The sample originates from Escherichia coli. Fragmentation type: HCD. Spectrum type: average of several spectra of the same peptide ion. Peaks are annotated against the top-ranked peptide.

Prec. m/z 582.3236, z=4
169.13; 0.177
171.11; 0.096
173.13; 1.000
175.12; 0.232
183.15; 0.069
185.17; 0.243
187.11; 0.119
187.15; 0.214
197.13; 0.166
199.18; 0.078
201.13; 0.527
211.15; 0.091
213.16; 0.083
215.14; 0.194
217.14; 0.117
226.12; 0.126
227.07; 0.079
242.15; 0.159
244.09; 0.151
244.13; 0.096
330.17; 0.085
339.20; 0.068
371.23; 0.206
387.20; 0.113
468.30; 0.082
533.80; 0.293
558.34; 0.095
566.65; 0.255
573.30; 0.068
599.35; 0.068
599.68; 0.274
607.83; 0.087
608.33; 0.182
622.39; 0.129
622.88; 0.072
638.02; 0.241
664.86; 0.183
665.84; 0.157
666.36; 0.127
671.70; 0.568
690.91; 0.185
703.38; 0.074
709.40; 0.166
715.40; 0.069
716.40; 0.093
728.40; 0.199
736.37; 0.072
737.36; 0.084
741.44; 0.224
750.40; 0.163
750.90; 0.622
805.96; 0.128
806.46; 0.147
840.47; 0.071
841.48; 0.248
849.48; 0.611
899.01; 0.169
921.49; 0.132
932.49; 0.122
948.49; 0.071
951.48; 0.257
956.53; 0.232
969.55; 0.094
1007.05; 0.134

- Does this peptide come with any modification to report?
  No modification to report.

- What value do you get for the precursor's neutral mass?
  Neutral mass: 2325.265 Da; formula: (m/z − 1.00728) × 4.

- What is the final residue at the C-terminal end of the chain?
  R, that is, arginine.

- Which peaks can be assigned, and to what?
  175.12 y1+ +R, 558.34 y10++, 622.39 y11++ +K, 690.91 y12++ +H, 741.44 y13++ +T, 805.96 y14++ +E, 849.48 y15++ +S, 566.65 y15+++, 899.01 y16++ +V, 599.68 y16+++, 956.53 y17++ +D, 638.02 y17+++, 1007.05 y18++ +T, 671.70 y18+++, 709.40 y19+++ +I, 201.13 b2+ +SL, 840.47 y15-H2O++, 173.13 a2+, 187.11 int(VS), 187.15 int(IT-CO), 197.13 int(IT-H2O), 215.14 int(IT), 330.17 int(ITD), 622.88 y11++ isotope, 806.46 y14++ isotope

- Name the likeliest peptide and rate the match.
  {"SLITDVSETHKISAELLASRR": "very high, 99%"}

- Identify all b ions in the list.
  b2.